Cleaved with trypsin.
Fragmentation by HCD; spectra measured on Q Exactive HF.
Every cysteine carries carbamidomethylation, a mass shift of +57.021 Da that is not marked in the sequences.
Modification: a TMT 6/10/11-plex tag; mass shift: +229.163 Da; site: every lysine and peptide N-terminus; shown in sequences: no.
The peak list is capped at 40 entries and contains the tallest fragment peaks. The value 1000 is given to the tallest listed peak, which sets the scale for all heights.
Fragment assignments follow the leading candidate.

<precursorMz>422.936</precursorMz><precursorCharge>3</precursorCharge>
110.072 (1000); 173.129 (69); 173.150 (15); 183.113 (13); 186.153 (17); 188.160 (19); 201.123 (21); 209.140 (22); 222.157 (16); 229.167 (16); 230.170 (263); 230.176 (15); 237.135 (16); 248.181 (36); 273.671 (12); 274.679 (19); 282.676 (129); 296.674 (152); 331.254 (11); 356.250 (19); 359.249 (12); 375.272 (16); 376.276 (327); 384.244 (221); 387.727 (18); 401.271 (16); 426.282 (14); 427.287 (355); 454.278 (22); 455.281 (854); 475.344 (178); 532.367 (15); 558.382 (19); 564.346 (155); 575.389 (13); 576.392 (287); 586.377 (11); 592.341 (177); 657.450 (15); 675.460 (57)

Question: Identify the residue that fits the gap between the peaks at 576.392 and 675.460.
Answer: Here the gap is 99.068, a match for valine (V) with its residue mass of 99.068.

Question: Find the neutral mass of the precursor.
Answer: First m/z − 1.00728, then × 3: 1265.786 Da.

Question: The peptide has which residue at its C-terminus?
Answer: K, lysine.

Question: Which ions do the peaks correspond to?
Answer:
376.276 y1 +K
475.344 y2 +V
576.392 y3 +T
675.460 y4 +V
384.244 b2 +PG
455.281 b3 +A
592.341 b4 +H
296.674 b4++
359.249 y1-NH3
558.382 y3-H2O
657.450 y4-H2O
387.727 b6-H2O++
356.250 a2
427.287 a3
564.346 a4
173.129 internal VT-CO
183.113 internal VT-H2O
201.123 internal VT
209.140 internal HV-CO
237.135 internal HV
110.072 H immonium
230.170 tag ion

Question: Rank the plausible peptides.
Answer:
1. PGAHVTVK	secure, 99%

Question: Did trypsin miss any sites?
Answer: Count: 0.